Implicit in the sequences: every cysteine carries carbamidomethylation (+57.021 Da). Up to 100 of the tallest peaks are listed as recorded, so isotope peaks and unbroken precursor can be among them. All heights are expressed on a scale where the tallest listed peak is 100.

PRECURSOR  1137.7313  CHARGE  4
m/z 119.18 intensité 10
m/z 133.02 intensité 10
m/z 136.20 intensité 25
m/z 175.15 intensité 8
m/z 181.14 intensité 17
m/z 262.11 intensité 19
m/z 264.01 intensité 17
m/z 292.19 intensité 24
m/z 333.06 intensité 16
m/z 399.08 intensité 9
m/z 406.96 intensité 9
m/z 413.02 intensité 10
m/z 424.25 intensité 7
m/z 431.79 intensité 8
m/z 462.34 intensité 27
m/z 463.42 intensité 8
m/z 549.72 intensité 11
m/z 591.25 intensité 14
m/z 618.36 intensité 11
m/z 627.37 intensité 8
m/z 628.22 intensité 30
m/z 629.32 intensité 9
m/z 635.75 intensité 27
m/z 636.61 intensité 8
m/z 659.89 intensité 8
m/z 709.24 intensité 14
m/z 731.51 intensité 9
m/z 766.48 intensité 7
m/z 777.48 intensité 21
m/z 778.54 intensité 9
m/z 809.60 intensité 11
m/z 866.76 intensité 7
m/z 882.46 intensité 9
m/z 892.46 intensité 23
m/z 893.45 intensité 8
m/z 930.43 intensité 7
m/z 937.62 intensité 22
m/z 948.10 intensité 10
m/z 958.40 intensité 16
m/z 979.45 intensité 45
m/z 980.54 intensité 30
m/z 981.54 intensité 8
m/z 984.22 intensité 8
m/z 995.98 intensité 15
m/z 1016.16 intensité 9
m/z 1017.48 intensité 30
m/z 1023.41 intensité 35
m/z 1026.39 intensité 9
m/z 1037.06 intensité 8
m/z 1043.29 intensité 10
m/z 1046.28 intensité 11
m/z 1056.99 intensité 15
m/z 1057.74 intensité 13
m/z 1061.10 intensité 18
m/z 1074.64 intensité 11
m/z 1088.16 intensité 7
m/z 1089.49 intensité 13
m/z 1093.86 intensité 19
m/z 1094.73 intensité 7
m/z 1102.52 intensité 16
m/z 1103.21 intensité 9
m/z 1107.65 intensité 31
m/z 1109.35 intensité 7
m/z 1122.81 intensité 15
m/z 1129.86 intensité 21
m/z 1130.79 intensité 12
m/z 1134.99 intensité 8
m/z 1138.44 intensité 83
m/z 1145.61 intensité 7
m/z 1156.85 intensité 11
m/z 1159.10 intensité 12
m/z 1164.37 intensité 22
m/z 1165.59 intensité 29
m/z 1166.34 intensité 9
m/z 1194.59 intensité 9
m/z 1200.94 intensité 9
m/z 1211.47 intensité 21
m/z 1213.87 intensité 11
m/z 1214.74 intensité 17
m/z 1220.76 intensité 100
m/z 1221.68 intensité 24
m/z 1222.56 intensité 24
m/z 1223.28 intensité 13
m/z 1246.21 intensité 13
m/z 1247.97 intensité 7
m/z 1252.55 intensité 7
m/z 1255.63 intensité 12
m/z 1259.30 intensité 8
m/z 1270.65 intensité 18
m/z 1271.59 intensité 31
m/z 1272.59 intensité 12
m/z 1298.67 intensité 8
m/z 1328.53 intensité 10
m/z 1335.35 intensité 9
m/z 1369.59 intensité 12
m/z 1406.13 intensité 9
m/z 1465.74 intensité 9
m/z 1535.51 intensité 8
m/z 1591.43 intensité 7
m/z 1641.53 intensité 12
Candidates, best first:
1) CMDCGIPFCHGPTGCPVHNQIPDWNDLVYQSDWEEASR	0.90
Modifications: only the fixed ones | Elemental formula: C194H279N55O63S5 | Precursor mass error: +0.8 ppm | Share of listed intensity explained: 25% | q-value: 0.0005 | Residues the ladder does not order: C1-M2, D3-I6, P7-L27, E35-A36
Fragment assignments:
- 175.15: y(1)
- 262.11: y(2)
- 462.34: y(4)
- 591.25: y(5)
- 777.48: y(6)
- 892.46: y(7)
- 979.45: y(8)
- 1107.65: y(9)
- 1270.65: y(10)
- 1369.59: y(11)
- 1271.59: y(32)+++
- 292.19: b(2)
- 1093.86: b(28)+++
- 1252.55: y(10)-H2O
- 1465.74: y(12)-NH3
- 136.20: immonium Y
- 463.42: y(4) isotope
- 778.54: y(6) isotope
- 893.45: y(7) isotope
- 980.54: y(8) isotope

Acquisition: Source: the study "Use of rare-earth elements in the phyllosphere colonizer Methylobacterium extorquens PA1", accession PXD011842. Source organism: Methylorubrum extorquens PA1. Sample details: strain: PA1; material: bacterial cells. Digested with trypsin. Acquisition details: instrument Orbitrap Fusion, fragmentation HCD. MS2 resolution: low (0.5 m/z tolerance).